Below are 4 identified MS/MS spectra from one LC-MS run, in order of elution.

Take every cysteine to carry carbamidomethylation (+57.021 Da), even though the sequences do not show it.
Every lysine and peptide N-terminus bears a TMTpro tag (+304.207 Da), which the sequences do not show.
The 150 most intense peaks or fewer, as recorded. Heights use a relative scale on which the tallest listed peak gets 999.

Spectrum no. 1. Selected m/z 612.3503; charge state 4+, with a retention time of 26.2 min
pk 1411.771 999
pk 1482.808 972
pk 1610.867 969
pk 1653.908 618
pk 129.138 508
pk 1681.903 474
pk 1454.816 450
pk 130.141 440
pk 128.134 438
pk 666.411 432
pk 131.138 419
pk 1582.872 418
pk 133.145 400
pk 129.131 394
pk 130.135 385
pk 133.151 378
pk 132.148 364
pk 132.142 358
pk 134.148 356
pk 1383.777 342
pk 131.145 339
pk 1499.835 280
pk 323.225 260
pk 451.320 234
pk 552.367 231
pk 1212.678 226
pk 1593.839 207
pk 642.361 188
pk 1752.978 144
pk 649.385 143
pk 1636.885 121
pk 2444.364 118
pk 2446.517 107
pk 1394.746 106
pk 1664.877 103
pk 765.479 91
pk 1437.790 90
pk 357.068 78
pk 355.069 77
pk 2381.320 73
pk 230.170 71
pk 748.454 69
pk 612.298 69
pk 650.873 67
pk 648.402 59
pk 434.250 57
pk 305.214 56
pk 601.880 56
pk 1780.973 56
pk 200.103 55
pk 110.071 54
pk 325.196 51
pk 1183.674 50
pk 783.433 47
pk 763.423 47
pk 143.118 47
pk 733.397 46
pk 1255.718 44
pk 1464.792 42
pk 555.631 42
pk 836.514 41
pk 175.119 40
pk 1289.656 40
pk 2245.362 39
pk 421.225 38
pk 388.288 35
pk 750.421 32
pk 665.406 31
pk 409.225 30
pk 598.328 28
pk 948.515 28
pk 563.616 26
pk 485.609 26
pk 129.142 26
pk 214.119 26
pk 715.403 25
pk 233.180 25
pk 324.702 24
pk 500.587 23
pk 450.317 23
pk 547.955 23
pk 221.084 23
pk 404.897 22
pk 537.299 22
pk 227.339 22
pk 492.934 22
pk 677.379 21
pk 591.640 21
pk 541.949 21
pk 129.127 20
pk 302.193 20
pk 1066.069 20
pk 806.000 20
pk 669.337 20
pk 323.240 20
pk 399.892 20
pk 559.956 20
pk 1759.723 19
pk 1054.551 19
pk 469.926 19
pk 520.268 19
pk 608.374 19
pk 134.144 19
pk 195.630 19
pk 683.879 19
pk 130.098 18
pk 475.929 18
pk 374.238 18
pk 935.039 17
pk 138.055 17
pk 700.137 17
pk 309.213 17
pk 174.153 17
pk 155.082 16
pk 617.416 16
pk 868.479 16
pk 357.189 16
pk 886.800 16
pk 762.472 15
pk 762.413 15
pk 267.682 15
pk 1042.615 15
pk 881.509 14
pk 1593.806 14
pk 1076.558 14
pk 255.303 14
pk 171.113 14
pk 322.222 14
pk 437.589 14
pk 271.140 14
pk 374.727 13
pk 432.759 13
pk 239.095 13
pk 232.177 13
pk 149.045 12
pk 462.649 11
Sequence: RRPGGPTGEAQAQAVNTK
Conf.: 99%
Mods: only the fixed ones; Theoretical neutral mass: 2445.3697 Da; Precursor mass error: +1.0 ppm; Bond coverage: 10 of 17
Interpreted peaks:
* 128.134 = reporter ion
* 129.127 = reporter ion
* 129.131 = reporter ion
* 129.138 = reporter ion
* 129.142 = reporter ion
* 130.135 = reporter ion
* 130.141 = reporter ion
* 131.138 = reporter ion
* 131.145 = reporter ion
* 132.142 = reporter ion
* 132.148 = reporter ion
* 133.145 = reporter ion
* 133.151 = reporter ion
* 134.144 = reporter ion
* 134.148 = reporter ion
* 143.118 = int AV-CO
* 155.082 = int PG
* 171.113 = int AV
* 200.103 = int AQ
* 214.119 = int VN
* 267.682 = y2-H2O++
* 271.140 = int AQA
* 305.214 = whole tag
* 309.213 = b2++
* 324.702 = y3-H2O++
* 325.196 = y3-NH3++
* 374.238 = y4-H2O++
* 374.727 = y4-NH3++
* 404.897 = b9+++
* 451.320 = y1
* 552.367 = y2
* 598.328 = b9-NH3++
* 617.416 = b2
* 642.361 = b10++
* 648.402 = y3-H2O
* 649.385 = y3-NH3
* 666.411 = y3
* 733.397 = b12-NH3++
* 748.454 = y4-NH3
* 765.479 = y4
* 836.514 = y5
* 1212.678 = b9
* 1383.777 = a11
* 1394.746 = b11-NH3
* 1411.771 = b11
* 1454.816 = a12
* 1464.792 = b12-H2O
* 1482.808 = b12
* 1582.872 = a13
* 1593.839 = b13-NH3
* 1610.867 = b13
* 1653.908 = a14
* 1664.877 = b14-NH3
* 1681.903 = b14
* 1752.978 = a15
* 1780.973 = b15

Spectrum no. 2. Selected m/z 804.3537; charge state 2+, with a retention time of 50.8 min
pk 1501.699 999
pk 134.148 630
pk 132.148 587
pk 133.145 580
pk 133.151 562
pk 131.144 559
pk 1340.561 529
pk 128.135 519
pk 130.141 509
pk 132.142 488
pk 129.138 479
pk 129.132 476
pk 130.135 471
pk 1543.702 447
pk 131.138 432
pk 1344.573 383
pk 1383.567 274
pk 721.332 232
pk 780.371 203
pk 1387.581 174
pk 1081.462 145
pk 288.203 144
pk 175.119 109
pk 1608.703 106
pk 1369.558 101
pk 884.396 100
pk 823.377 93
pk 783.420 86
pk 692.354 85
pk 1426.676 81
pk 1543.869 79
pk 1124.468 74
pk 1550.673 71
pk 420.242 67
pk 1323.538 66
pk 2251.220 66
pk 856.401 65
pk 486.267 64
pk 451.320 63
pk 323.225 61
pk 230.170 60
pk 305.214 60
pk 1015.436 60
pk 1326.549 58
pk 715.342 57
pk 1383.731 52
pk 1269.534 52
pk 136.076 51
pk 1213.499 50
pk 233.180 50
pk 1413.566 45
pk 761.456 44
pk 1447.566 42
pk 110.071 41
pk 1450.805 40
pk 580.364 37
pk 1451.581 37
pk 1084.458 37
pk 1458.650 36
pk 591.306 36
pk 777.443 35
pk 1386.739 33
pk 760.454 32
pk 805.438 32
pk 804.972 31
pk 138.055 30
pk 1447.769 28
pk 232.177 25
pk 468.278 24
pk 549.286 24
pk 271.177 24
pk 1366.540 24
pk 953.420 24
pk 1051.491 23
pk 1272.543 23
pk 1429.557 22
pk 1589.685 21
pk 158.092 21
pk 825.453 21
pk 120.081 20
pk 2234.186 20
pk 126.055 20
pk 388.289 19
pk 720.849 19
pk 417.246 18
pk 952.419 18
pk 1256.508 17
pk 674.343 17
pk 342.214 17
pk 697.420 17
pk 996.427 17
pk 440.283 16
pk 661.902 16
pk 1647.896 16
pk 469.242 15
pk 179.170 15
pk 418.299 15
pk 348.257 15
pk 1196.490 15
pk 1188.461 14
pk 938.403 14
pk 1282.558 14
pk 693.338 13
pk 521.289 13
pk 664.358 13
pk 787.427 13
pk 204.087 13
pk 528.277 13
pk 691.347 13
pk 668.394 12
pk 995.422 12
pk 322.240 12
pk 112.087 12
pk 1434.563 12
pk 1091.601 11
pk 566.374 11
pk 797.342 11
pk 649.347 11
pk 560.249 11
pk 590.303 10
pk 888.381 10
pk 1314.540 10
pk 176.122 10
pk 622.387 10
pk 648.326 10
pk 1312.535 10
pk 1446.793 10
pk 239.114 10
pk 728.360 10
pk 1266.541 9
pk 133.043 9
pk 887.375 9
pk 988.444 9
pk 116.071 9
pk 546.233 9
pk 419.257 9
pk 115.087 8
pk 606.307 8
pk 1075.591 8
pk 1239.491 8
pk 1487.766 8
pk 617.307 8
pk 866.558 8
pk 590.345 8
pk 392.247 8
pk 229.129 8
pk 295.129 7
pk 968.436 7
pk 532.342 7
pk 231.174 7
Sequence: DEGDYM[+15.9949]CELR
Conf.: 90%
Mods: oxidation on M6; Theoretical neutral mass: 1606.6928 Da; Precursor mass error: +0.0 ppm; Bond coverage: 8 of 9
Interpreted peaks:
* 112.087 = R-NH3 immonium
* 128.135 = reporter ion
* 129.132 = reporter ion
* 129.138 = reporter ion
* 130.135 = reporter ion
* 130.141 = reporter ion
* 131.138 = reporter ion
* 131.144 = reporter ion
* 132.142 = reporter ion
* 132.148 = reporter ion
* 133.043 = C(cam) immonium
* 133.145 = reporter ion
* 133.151 = reporter ion
* 134.148 = reporter ion
* 136.076 = Y immonium
* 158.092 = y1-NH3
* 175.119 = y1
* 176.122 = y1 isotope
* 271.177 = y2-NH3
* 288.203 = y2
* 305.214 = whole tag
* 392.247 = a1
* 417.246 = y3
* 420.242 = b1
* 521.289 = a2
* 549.286 = b2
* 560.249 = y4-NH3
* 606.307 = b3
* 693.338 = a4
* 721.332 = b4
* 823.377 = y6-CH4SO
* 856.401 = a5
* 884.396 = b5
* 887.375 = y6
* 888.381 = y6 isotope
* 938.403 = y7-CH4SO
* 995.422 = y8-CH4SO
* 1124.468 = y9-CH4SO
* 1188.461 = y9
* 1256.508 = b8-CH4SO

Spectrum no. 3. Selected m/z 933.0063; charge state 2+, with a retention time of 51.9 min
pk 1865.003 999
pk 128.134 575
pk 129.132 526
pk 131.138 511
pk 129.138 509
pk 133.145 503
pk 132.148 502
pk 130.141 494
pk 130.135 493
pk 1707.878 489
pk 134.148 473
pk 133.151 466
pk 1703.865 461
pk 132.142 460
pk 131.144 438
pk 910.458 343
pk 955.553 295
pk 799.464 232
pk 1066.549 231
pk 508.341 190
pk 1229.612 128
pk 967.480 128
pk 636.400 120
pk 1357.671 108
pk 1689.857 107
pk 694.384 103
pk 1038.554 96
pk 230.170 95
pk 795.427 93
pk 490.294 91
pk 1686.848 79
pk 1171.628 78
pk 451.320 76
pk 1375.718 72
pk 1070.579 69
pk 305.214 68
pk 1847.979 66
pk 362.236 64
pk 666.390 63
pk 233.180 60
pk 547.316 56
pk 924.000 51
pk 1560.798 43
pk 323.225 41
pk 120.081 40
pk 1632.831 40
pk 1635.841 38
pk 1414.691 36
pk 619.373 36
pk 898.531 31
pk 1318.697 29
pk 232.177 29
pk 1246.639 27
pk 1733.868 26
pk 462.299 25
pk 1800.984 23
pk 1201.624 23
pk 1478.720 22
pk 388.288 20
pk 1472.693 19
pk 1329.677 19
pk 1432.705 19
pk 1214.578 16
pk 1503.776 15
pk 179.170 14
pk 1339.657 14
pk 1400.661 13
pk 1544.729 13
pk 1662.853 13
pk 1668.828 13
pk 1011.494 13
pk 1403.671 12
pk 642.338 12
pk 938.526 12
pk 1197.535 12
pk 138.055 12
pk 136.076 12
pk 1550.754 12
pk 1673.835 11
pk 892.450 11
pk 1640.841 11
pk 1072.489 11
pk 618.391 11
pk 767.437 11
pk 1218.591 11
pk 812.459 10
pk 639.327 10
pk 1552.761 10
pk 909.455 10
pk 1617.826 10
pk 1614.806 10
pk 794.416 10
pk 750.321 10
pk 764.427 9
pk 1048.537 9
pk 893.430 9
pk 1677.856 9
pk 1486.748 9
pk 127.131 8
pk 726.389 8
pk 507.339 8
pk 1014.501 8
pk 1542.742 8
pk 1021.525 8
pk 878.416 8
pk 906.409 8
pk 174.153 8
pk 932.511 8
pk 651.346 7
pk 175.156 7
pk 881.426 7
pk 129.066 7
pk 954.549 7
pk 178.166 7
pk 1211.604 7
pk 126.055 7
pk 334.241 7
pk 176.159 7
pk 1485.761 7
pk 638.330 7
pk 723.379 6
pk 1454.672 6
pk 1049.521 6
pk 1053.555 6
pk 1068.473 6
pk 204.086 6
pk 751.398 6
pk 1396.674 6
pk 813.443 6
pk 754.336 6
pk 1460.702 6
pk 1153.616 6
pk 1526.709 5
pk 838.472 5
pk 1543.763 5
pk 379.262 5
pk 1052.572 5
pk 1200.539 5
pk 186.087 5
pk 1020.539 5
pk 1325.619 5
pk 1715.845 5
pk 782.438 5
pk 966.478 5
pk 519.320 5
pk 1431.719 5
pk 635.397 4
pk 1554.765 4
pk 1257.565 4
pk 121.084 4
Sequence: GQGFTDGVYQGK
Conf.: 99%
Mods: only the fixed ones; Theoretical neutral mass: 1863.9976 Da; Precursor mass error: +0.2 ppm; Bond coverage: 11 of 11
Interpreted peaks:
* 120.081 = F immonium
* 121.084 = F immonium isotope
* 127.131 = reporter ion
* 128.134 = reporter ion
* 129.132 = reporter ion
* 129.138 = reporter ion
* 130.135 = reporter ion
* 130.141 = reporter ion
* 131.138 = reporter ion
* 131.144 = reporter ion
* 132.142 = reporter ion
* 132.148 = reporter ion
* 133.145 = reporter ion
* 133.151 = reporter ion
* 134.148 = reporter ion
* 136.076 = Y immonium
* 186.087 = int QG
* 305.214 = whole tag
* 334.241 = a1
* 362.236 = b1
* 451.320 = y1
* 462.299 = a2
* 490.294 = b2
* 508.341 = y2
* 519.320 = a3
* 547.316 = b3
* 618.391 = y3-H2O
* 619.373 = y3-NH3
* 636.400 = y3
* 666.390 = a4
* 694.384 = b4
* 767.437 = a5
* 782.438 = y4-NH3
* 795.427 = b5
* 799.464 = y4
* 892.450 = b6-H2O
* 893.430 = b6-NH3
* 898.531 = y5
* 910.458 = b6
* 924.000 = precursor-H2O++
* 938.526 = y6-NH3
* 955.553 = y6
* 967.480 = b7
* 1038.554 = a8
* 1048.537 = b8-H2O
* 1049.521 = b8-NH3
* 1052.572 = y7-H2O
* 1053.555 = y7-NH3
* 1066.549 = b8
* 1070.579 = y7
* 1153.616 = y8-H2O
* 1171.628 = y8
* 1201.624 = a9
* 1211.604 = b9-H2O
* 1229.612 = b9
* 1318.697 = y9
* 1329.677 = a10
* 1339.657 = b10-H2O
* 1357.671 = b10
* 1375.718 = y10
* 1396.674 = b11-H2O
* 1414.691 = b11
* 1485.761 = y11-H2O
* 1486.748 = y11-NH3
* 1503.776 = y11
* 1865.003 = precursor

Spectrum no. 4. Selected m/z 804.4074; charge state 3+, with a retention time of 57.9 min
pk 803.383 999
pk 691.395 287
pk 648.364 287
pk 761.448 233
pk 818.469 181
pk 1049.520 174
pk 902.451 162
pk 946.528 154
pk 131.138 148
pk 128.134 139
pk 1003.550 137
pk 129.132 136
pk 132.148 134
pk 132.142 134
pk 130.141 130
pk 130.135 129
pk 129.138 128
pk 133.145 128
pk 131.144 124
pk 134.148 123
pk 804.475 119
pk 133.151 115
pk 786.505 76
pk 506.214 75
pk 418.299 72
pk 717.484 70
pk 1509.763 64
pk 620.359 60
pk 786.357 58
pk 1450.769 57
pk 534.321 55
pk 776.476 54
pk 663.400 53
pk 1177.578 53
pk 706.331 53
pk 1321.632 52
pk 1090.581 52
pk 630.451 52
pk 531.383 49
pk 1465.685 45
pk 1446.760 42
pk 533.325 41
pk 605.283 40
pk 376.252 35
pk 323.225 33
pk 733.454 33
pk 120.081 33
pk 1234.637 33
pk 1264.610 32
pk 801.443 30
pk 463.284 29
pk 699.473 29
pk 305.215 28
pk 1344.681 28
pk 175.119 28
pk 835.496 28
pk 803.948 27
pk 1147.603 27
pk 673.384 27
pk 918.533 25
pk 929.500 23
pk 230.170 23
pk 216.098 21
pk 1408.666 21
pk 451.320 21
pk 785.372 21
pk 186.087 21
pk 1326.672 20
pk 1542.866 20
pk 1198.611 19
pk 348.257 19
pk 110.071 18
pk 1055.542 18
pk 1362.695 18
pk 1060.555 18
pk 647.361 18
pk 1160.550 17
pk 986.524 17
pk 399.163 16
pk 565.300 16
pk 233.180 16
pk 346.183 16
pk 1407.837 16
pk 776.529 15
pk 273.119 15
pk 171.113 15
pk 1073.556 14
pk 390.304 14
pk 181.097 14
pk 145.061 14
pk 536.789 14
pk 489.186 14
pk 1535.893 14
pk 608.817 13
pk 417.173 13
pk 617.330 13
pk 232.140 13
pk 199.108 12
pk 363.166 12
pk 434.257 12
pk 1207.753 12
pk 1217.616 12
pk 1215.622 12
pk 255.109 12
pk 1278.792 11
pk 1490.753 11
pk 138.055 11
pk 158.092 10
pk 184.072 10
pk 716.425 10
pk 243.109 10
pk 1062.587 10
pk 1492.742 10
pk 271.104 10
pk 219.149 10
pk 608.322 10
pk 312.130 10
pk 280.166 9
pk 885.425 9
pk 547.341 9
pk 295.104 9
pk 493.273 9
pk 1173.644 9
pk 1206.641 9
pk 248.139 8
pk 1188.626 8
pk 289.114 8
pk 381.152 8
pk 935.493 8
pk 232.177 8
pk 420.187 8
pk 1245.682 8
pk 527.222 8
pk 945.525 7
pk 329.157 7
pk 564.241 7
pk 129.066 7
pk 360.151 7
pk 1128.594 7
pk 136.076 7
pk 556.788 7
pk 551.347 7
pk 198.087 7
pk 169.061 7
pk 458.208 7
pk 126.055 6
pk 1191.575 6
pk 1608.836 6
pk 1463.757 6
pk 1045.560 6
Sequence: ASANLGQGSGSQFVPTVCNGR
Conf.: 99%
Mods: only the fixed ones; Theoretical neutral mass: 2410.1984 Da; Precursor mass error: +0.8 ppm; Bond coverage: 20 of 20
Interpreted peaks:
* 120.081 = F immonium
* 128.134 = reporter ion
* 129.132 = reporter ion
* 129.138 = reporter ion
* 130.135 = reporter ion
* 130.141 = reporter ion
* 131.138 = reporter ion
* 131.144 = reporter ion
* 132.142 = reporter ion
* 132.148 = reporter ion
* 133.145 = reporter ion
* 133.151 = reporter ion
* 134.148 = reporter ion
* 145.061 = int GS
* 158.092 = y1-NH3
* 171.113 = int LG
* 175.119 = y1
* 181.097 = int PT-H2O
* 186.087 = int AN
* 198.087 = int SQ-H2O
* 199.108 = int PT
* 216.098 = int SQ
* 232.140 = y2
* 243.109 = int GQG
* 255.109 = int SAN-H2O
* 273.119 = int SAN
* 289.114 = int GSGS
* 305.215 = whole tag
* 329.157 = y3-NH3
* 346.183 = y3
* 348.257 = a1
* 360.151 = int SGSQ
* 363.166 = int SQF
* 376.252 = b1
* 420.187 = int GSQF
* 458.208 = int PTVC
* 463.284 = b2
* 489.186 = y4-NH3
* 506.214 = y4
* 534.321 = b3
* 605.283 = y5
* 648.364 = b4
* 706.331 = y6
* 733.454 = a5
* 761.448 = b5
* 785.372 = y7-H2O
* 786.357 = y7-NH3
* 801.443 = b6-NH3
* 818.469 = b6
* 885.425 = y8-NH3
* 902.451 = y8
* 918.533 = a7
* 929.500 = b7-NH3
* 946.528 = b7
* 986.524 = b8-NH3
* 1003.550 = b8
* 1049.520 = y9
* 1062.587 = a9
* 1073.556 = b9-NH3
* 1090.581 = b9
* 1147.603 = b10
* 1160.550 = y10-NH3
* 1177.578 = y10
* 1206.641 = a11
* 1217.616 = b11-NH3
* 1234.637 = b11
* 1264.610 = y11
* 1321.632 = y12
* 1344.681 = b12-H2O
* 1362.695 = b12
* 1408.666 = y13
* 1465.685 = y14
* 1492.742 = b13-NH3
* 1509.763 = b13
* 1608.836 = b14

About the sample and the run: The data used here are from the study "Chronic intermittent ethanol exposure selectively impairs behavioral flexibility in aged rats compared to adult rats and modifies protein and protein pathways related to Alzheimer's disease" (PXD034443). Sample species: Rattus norvegicus. Sample details: material: hippocampus; time: aged (70 weeks old at start); tmt mix: ethanol gavage and water gavage rats; fraction: 3. Digestion: trypsin. Spectra were acquired on Q Exactive HF.